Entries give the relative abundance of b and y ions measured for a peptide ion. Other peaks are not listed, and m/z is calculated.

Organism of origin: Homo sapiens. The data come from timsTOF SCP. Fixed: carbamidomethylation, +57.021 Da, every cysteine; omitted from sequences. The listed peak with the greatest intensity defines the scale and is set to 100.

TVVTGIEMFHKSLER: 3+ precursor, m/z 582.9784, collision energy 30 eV
[
pic 300.1918 intensité 50 b3
pic 304.1616 intensité 33 y2
pic 385.2194 intensité 58 y6^2
pic 401.2395 intensité 14 b4
pic 458.7536 intensité 71 y7^2
pic 504.2776 intensité 39 y4
pic 524.2739 intensité 39 y8^2
pic 588.7952 intensité 52 y9^2
pic 632.3726 intensité 52 y5
pic 645.3372 intensité 46 y10^2
pic 673.8479 intensité 34 y11^2
pic 724.3718 intensité 94 y12^2
pic 769.4315 intensité 33 y6
pic 773.9059 intensité 100 y13^2
pic 831.4280 intensité 36 b8
pic 916.4999 intensité 33 y7
pic 978.4965 intensité 16 b9
pic 1047.5404 intensité 14 y8
pic 1176.5830 intensité 22 y9
]

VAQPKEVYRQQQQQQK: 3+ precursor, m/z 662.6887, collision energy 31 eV
[
pic 275.1714 intensité 33 y2
pic 299.1714 intensité 31 b3
pic 531.2885 intensité 75 y4
pic 600.3302 intensité 100 b10^2
pic 653.3617 intensité 6 b6
pic 659.3471 intensité 41 y5
pic 664.3595 intensité 45 b11^2
pic 667.3522 intensité 52 y10^2
pic 728.3888 intensité 75 b12^2
pic 844.4474 intensité 80 y13^2
pic 908.4766 intensité 19 y14^2
pic 943.9952 intensité 32 y15^2
]

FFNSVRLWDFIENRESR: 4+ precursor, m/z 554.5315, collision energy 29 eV
[
pic 262.1510 intensité 43 y2
pic 295.1441 intensité 41 b2
pic 331.1725 intensité 44 y5^2
pic 391.1936 intensité 50 y3
pic 395.6937 intensité 100 y6^2
pic 452.2358 intensité 41 y7^2
pic 496.2191 intensité 30 b4
pic 525.7700 intensité 75 y8^2
pic 525.7796 intensité 24 b8^2
pic 583.2834 intensité 37 y9^2
pic 583.2931 intensité 67 b9^2
pic 676.3231 intensité 24 y10^2
pic 903.4643 intensité 6 y7
pic 1165.5789 intensité 12 b9
]

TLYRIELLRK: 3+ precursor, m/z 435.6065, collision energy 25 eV
[
pic 215.1390 intensité 38 b2
pic 267.6554 intensité 43 b4^2
pic 416.2980 intensité 31 y3
pic 464.3085 intensité 66 y7^2
pic 529.3820 intensité 29 y4
pic 534.3035 intensité 16 b4
pic 545.8402 intensité 100 y8^2
pic 579.8533 intensité 50 b9^2
pic 602.3823 intensité 50 y9^2
pic 647.3875 intensité 40 b5
pic 658.4246 intensité 47 y5
pic 771.5087 intensité 25 y6
]

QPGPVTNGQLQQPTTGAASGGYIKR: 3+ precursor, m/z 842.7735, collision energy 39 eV
[
pic 580.3090 intensité 36 b6
pic 639.8437 intensité 100 y13^2
pic 693.4042 intensité 63 y6
pic 703.8730 intensité 99 y14^2
pic 751.3734 intensité 37 b8
pic 780.4363 intensité 76 y7
pic 879.4319 intensité 84 b9
pic 916.9843 intensité 50 y18^2
pic 922.5105 intensité 56 y9
pic 992.5160 intensité 30 b10
pic 1024.5297 intensité 91 y20^2
pic 1080.5796 intensité 29 y11
pic 1278.6801 intensité 44 y13
]

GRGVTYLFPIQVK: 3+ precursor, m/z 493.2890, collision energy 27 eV
[
pic 246.1812 intensité 85 y2
pic 292.6920 intensité 79 y5^2
pic 317.6690 intensité 89 b6^2
pic 374.2110 intensité 54 b7^2
pic 374.2398 intensité 43 y3
pic 471.2674 intensité 42 b5
pic 487.3239 intensité 100 y4
pic 584.3766 intensité 69 y5
pic 634.3307 intensité 57 b6
pic 731.4451 intensité 49 y6
pic 747.4148 intensité 79 b7
pic 894.4832 intensité 47 b8
]

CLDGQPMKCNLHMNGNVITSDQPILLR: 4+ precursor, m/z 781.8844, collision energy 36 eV
[
pic 274.1220 intensité 16 b2
pic 288.2030 intensité 34 y2
pic 306.2156 intensité 27 y5^2
pic 389.1489 intensité 24 b3
pic 401.2871 intensité 81 y3
pic 446.1704 intensité 33 b4
pic 514.3712 intensité 19 y4
pic 521.7982 intensité 22 y9^2
pic 574.2290 intensité 25 b5
pic 611.4239 intensité 94 y5
pic 627.8745 intensité 24 y11^2
pic 713.4066 intensité 31 y13^2
pic 727.8205 intensité 23 b12^2
pic 739.4825 intensité 100 y6
pic 793.3408 intensité 47 b13^2
pic 802.3222 intensité 14 b7
pic 850.3622 intensité 10 b14^2
pic 854.5094 intensité 13 y7
pic 878.8729 intensité 24 b15^2
pic 935.8944 intensité 34 b16^2
pic 941.5414 intensité 14 y8
pic 985.4286 intensité 18 b17^2
pic 1041.9707 intensité 30 b18^2
pic 1042.5891 intensité 9 y9
pic 1092.4945 intensité 9 b19^2
pic 1155.6732 intensité 16 y10
]